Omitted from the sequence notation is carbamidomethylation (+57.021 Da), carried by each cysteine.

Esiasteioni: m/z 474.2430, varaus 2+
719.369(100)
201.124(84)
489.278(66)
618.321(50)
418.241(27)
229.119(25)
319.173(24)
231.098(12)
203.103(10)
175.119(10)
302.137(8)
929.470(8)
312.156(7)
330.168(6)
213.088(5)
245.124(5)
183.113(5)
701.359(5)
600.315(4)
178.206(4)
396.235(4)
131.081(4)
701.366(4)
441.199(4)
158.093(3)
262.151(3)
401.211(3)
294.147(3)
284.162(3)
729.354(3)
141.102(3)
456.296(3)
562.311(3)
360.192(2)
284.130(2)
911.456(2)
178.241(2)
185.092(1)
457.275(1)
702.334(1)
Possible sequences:
* DLTEAVGSR (prob. 99%)
Theoretical neutral mass: 946.4720 Da; Explained intensity: 89%; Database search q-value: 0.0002; Order not fixed by the main ion series: D1-L2
Matched peaks: {"158.093": "y1-NH3", "175.119": "y1", "201.124": "a2", "203.103": "int TE-CO", "213.088": "int TE-H2O", "229.119": "b2", "231.098": "int TE", "245.124": "y2-NH3", "262.151": "y2", "302.137": "int TEA", "312.156": "b3-H2O", "319.173": "y3", "330.168": "b3", "360.192": "y7^2", "401.211": "y4-NH3", "418.241": "y4", "441.199": "b4-H2O", "489.278": "y5", "600.315": "y6-H2O", "618.321": "y6", "701.359": "y7-H2O", "719.369": "y7"}

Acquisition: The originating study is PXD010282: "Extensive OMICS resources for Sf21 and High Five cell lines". The study covers Spodoptera frugiperda and Trichoplusia ni. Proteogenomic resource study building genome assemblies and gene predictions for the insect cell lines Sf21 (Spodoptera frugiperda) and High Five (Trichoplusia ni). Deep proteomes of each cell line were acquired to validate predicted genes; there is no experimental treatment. Recorded for this sample: strain: High Five; material: cells; extract: tryptic peptides, high pH reversed-phase prefractionated; method: MaxQuant Andromeda peak list, HCD FTMS. Proteins were cut into peptides with trypsin. Fragment m/z values are singly charged equivalents where a charge could be assigned, and as recorded otherwise.